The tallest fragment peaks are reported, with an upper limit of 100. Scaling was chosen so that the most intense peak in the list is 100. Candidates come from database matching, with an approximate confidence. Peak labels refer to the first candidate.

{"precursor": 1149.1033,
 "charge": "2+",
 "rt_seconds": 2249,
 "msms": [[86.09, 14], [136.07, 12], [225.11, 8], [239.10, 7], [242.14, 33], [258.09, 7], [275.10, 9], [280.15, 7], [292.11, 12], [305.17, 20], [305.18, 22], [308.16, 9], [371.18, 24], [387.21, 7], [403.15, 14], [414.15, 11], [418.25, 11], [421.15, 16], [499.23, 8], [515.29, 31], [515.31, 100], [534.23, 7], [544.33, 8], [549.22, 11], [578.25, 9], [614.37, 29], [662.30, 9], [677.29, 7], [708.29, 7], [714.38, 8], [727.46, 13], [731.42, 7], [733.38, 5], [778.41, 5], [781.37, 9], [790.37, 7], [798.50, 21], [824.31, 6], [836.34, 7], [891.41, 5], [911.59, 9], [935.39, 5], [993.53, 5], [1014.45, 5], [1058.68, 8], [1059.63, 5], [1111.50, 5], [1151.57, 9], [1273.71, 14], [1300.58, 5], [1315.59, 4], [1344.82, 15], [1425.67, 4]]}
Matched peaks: imm L/I (86.09), y3 (305.18), y5 (515.31), y6 (614.37), b5 (662.30), y7 (727.46), b6 (790.37), y8 (798.50), y9 (911.59), b9 (1111.50)
Candidates, best first:
* LQEYQQYASQFLALVPLSAK, 99%
Mods: none
Chemical formula: C107H165N25O31
Error: -8.0 ppm
Share of listed intensity explained: 35%
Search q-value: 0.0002
From protein: GTPase Era (era, A0A7K1P1T8)
Protein positions: 137-156

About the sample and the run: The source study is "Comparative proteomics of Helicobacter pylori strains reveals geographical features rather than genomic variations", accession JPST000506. Conditions of this sample: organism: Helicobacter pylori. Digestion protease: trypsin.